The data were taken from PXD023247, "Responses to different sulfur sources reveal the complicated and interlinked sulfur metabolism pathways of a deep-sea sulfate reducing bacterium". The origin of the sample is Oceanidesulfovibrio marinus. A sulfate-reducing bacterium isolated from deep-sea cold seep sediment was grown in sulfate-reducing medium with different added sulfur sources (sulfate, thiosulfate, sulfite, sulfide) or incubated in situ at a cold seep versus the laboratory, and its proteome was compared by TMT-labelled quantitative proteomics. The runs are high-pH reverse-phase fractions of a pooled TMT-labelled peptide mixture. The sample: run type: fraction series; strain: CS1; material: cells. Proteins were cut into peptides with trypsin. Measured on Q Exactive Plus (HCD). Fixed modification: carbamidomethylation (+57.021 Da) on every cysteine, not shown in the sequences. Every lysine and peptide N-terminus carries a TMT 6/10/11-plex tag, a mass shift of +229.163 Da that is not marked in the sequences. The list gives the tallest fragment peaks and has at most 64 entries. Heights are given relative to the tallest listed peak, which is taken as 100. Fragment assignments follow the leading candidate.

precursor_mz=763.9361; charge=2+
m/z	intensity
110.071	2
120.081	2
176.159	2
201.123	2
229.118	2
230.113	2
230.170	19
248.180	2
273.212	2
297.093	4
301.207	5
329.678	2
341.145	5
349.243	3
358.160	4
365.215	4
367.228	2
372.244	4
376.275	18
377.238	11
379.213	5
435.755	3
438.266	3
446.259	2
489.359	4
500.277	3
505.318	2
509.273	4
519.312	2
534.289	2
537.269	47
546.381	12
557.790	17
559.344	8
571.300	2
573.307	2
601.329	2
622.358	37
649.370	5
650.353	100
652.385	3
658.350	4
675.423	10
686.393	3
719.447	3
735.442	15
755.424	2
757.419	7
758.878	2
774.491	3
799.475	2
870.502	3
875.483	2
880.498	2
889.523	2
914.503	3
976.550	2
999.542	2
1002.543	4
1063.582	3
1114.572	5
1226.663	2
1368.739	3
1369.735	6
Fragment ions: 376.275 [y1], 505.318 [y2], 652.385 [y3], 880.498 [y5], 1226.663 [y8], 301.207 [b1], 372.244 [b2], 519.312 [b3], 875.483 [b6], 273.212 [a1], 755.424 [p-NH3^2+], 120.081 [F immonium], 230.170 [intact tag]
Possible identities:
* AAFQDIFEK	90%
Precursor error: +2.0 ppm; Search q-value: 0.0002; Observed mass: 1525.858 Da; Residues whose order the peaks leave open: D5-I6